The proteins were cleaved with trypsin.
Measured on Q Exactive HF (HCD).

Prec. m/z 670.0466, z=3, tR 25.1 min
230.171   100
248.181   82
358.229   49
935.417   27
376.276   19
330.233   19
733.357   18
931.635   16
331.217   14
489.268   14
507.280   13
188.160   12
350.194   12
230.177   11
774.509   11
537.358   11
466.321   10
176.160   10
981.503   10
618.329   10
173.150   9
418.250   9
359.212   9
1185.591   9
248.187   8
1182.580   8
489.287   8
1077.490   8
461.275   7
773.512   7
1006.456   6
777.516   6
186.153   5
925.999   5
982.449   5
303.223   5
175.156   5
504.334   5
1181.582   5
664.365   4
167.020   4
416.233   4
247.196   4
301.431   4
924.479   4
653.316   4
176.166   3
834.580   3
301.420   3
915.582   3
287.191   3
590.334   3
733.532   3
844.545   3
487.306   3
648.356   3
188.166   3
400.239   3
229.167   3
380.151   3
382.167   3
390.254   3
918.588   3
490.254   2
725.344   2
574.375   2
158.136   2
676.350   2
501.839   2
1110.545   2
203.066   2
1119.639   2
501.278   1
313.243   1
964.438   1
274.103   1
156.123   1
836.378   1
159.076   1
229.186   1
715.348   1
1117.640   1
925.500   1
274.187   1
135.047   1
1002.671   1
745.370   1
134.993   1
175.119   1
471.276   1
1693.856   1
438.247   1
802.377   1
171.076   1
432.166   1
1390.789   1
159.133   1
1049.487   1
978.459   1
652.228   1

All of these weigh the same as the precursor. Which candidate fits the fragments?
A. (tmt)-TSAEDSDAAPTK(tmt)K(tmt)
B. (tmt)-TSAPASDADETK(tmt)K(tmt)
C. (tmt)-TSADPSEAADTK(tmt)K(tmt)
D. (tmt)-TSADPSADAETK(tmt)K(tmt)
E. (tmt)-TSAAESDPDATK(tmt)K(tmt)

A

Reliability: 99%
Identified fragments:
230.171	whole tag
274.103	internal SDA
303.223	a1
331.217	b1
376.276	y1
390.254	a2
400.239	b2-H2O
418.250	b2
466.321	y4^2
471.276	b3-H2O
489.287	b3
501.839	y5^2
507.280	y10^3
537.358	y6^2
590.334	a4
618.329	b4
664.365	prec-NH3^3
715.348	b5-H2O
733.357	b5
733.532	y2
802.377	b6-H2O
834.580	y3
931.635	y4
935.417	b7
978.459	a8
1002.671	y5
1006.456	b8
1077.490	b9
1390.789	y9
Looks chimeric with: (tmt)-EGPYC(cam)QK(tmt)/2 at m/z 670.36, with b2 416.233, y2 504.334, b4 676.350, b5 836.378, y5 924.479, b6 964.438, y6 981.503